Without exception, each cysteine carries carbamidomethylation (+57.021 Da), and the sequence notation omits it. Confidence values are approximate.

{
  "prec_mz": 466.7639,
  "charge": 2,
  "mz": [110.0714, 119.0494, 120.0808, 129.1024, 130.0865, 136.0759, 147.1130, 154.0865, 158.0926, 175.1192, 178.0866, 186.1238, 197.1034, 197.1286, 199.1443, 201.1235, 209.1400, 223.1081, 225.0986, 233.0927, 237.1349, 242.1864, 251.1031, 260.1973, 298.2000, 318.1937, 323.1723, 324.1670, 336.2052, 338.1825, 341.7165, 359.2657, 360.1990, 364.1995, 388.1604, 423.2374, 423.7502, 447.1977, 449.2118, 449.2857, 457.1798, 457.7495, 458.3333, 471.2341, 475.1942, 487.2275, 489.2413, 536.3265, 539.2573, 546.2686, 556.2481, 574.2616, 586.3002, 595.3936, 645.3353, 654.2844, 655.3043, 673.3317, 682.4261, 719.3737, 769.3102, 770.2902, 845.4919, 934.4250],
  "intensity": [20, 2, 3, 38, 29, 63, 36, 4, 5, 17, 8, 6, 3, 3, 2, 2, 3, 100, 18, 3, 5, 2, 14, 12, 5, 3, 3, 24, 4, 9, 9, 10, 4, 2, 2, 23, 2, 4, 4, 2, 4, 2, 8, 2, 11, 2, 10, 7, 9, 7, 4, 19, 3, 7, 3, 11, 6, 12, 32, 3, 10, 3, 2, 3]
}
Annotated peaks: 147.1130 is y1, 260.1973 is y2, 359.2657 is y3, 458.3333 is y4, 595.3936 is y5, 298.2000 is y5 2+, 682.4261 is y6, 341.7165 is y6 2+, 845.4919 is y7, 251.1031 is b2, 475.1942 is b4, 574.2616 is b5, 673.3317 is b6, 129.1024 is y1-H2O, 130.0865 is y1-NH3, 242.1864 is y2-H2O, 233.0927 is b2-H2O, 457.1798 is b4-H2O, 556.2481 is b5-H2O, 223.1081 is a2, 447.1977 is a4, 546.2686 is a5, 645.3353 is a6, 197.1034 is int. SH-CO, 199.1443 is int. VV, 209.1400 is int. HV-CO, 225.0986 is int. SH, 237.1349 is int. HV, 324.1670 is int. SHV, 336.2052 is int. HVV, 388.1604 is int. YSH, 423.2374 is int. SHVV, 449.2857 is int. HVVL, 487.2275 is int. YSHV, 110.0714 is Imm-H, 136.0759 is Imm-Y
Proposed peptides:
1) SYSHVVLK [confident, 99%]
Mods: none
Molecular formula: C43H69N11O12
Calculated mass: 931.5127 Da
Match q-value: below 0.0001

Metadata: Source species: Homo sapiens. Experimental condition: material: integrin adhesion complexes from keratinocytes; time: 72 h culture; extract: DTBP-crosslinked integrin adhesion complex isolation, in-gel trypsin digestion. Proteins were digested with trypsin. MS instrument: Q Exactive HF.